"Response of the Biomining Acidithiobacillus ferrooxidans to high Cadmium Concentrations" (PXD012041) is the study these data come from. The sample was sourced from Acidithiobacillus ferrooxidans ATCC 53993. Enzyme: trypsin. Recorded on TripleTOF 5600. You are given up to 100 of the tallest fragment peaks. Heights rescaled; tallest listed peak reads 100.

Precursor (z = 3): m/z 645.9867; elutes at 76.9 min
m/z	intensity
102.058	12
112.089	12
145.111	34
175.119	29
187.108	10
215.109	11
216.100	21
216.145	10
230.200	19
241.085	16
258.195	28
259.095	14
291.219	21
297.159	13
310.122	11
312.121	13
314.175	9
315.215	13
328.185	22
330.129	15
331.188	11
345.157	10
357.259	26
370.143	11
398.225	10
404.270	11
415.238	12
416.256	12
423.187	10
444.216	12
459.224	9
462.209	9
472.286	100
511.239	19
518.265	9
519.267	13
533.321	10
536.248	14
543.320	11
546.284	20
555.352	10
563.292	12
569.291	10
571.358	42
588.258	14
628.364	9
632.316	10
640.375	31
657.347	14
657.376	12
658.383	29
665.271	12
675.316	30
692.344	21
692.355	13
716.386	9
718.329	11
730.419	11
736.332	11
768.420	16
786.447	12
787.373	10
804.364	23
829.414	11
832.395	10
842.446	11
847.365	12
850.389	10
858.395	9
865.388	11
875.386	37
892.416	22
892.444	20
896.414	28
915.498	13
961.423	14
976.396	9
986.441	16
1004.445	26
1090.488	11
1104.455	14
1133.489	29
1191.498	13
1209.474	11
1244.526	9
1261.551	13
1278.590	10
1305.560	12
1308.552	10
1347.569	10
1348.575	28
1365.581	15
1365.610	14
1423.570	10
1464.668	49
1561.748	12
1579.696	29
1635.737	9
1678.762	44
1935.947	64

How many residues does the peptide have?
Residue count: 15.

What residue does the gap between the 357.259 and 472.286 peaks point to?
The match is aspartate (D): gap 115.027, residue mass 115.027.

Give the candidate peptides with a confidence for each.
1. [iTRAQ4plex]-IVDVSQEEAEEMTRR [confident]

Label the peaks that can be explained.
175.119: y1, 187.108: internal VS, 216.100: internal SQ, 230.200: a1, 258.195: b1, 312.121: internal EEA-H2O, 330.129: internal EEA, 357.259: b2, 415.238: y3-NH3, 472.286: b3, 511.239: y8++, 546.284: y4-NH3, 571.358: b4, 640.375: b5-H2O, 658.383: b5, 675.316: y5-NH3, 692.355: y5, 786.447: b6, 804.364: y6-NH3, 892.444: y7, 915.498: b7, 1004.445: y8-NH3, 1133.489: y9-NH3, 1261.551: y10-NH3, 1278.590: y10, 1347.569: y11-H2O, 1348.575: y11-NH3, 1365.610: y11, 1464.668: y12, 1579.696: y13, 1678.762: y14, 1935.947: prec

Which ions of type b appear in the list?
b1, b2, b3, b4, b5, b6 and b7.

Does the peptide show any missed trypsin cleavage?
The peptide has 1, after R14.

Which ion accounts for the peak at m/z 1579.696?
It is y13 at m/z 1579.696: the last 13 residues (DVSQEEAEEMTRR), charge 1+.